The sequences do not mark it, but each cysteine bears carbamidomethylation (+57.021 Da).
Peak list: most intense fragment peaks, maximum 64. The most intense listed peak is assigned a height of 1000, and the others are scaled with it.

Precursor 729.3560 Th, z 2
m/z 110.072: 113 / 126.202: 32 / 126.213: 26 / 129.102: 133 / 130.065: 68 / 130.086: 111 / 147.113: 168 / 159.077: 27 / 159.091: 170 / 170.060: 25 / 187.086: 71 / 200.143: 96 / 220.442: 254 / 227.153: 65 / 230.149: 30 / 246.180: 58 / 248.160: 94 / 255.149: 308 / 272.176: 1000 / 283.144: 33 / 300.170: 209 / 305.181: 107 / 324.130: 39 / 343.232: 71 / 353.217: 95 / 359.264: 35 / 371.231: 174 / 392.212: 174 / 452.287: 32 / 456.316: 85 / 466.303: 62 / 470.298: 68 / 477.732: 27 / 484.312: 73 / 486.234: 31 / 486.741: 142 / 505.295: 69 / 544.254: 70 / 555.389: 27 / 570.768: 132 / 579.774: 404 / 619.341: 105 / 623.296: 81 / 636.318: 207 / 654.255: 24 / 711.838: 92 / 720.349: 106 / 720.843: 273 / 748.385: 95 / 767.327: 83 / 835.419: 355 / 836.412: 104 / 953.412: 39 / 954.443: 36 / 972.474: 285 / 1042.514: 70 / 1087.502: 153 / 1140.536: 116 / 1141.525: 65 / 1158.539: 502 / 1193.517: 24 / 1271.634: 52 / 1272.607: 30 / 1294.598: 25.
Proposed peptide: WIADHSENLSGTK (prob. 0.99)
Mods: none
Precursor mass error: +1.9 ppm
Matched intensity: 72%
Backbone bonds with an ion: 12 of 12
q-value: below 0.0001
Source protein: NADH dehydrogenase [ubiquinone] 1 alpha subcomplex subunit 12 (ND-B17.2, Q9VQD7)
Protein's organism: Drosophila melanogaster
Measured neutral mass: 1456.697 Da
Order not fixed by the main ion series: none
Interpreted peaks:
272.18	a2
1158.54	y11
579.77	y11++
835.42	y8
972.47	y9
720.84	precursor-NH3++
300.17	b2
636.32	y12++
392.21	y4
159.09	immonium W
147.11	y1
1087.50	y10
486.74	y9++
129.10	y1-H2O
570.77	y11-H2O++
1140.54	y11-H2O
110.07	immonium H
130.09	y1-NH3
305.18	y3
720.35	precursor-H2O++
619.34	y6
748.39	y7
248.16	y2
623.30	b5
544.25	y10++
505.30	y5
1141.53	y11-NH3
1271.63	y12
953.41	b8
324.13	internal ADH
486.23	b4
230.15	y2-H2O
477.73	y9-H2O++
159.08	internal GT
1193.52	b11-NH3

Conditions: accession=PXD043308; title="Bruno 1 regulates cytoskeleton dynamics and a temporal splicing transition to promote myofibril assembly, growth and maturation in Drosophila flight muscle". The sample originates from Drosophila melanogaster. Proteolysis was carried out with trypsin. Acquisition details: instrument Q Exactive HF, fragmentation HCD.